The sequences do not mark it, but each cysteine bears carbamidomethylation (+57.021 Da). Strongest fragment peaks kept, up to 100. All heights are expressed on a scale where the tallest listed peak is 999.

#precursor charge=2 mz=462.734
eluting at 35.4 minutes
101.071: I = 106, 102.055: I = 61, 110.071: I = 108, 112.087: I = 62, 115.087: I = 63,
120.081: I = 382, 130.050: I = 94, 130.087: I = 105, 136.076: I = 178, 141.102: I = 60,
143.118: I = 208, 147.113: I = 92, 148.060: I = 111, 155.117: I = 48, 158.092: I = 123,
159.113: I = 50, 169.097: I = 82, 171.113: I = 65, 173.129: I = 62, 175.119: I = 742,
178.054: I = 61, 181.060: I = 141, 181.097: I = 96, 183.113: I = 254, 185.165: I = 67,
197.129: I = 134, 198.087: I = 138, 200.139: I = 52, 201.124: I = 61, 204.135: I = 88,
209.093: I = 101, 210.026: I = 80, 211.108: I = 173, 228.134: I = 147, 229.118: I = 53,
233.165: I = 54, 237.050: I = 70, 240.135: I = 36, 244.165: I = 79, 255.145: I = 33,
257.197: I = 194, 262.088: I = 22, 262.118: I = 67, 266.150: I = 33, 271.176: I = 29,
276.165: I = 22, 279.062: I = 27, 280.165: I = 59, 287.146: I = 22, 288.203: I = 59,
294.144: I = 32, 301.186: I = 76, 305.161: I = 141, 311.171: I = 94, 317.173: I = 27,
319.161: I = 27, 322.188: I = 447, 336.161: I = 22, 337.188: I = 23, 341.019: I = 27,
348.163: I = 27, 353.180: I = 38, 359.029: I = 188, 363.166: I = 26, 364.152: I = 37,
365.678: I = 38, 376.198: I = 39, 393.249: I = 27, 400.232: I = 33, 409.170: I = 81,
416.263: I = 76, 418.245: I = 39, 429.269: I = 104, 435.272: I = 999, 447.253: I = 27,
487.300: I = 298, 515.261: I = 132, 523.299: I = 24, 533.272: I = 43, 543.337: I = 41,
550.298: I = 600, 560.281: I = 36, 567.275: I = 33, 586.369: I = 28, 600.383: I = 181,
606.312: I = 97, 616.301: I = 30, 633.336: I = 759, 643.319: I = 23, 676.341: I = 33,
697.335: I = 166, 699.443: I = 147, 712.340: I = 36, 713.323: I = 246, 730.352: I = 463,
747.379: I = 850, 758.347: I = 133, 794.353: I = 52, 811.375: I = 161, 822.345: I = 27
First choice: LNM(ox)DLFR
Certainty: very strong, 99%
Modifications: oxidation on M3; Chemical formula: C40H65N11O12S; Theoretical neutral mass: 923.4535 Da; Bonds covered: 6 of 6; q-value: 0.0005; From protein: Endoplasmic reticulum chaperone BiP (Hspa5, P20029); Protein's organism: Mus musculus
Marked peaks: 112.087 [immonium R-NH3]; 120.081 [immonium F]; 158.092 [y1-NH3]; 175.119 [y1]; 200.139 [a2]; 211.108 [b2-NH3]; 228.134 [b2]; 305.161 [y2-NH3]; 311.171 [b3-CH4SO]; 322.188 [y2]; 418.245 [y3-NH3]; 435.272 [y3]; 533.272 [y4-NH3]; 550.298 [y4]; 633.336 [y5-CH4SO]; 697.335 [y5]; 747.379 [y6-CH4SO]; 794.353 [y6-NH3]; 811.375 [y6]

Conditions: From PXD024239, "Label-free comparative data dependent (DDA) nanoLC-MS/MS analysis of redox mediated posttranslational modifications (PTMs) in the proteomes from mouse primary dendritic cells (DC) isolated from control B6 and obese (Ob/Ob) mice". Organism: Mus musculus. The protease used was trypsin. The peptides were measured on Q Exactive HF.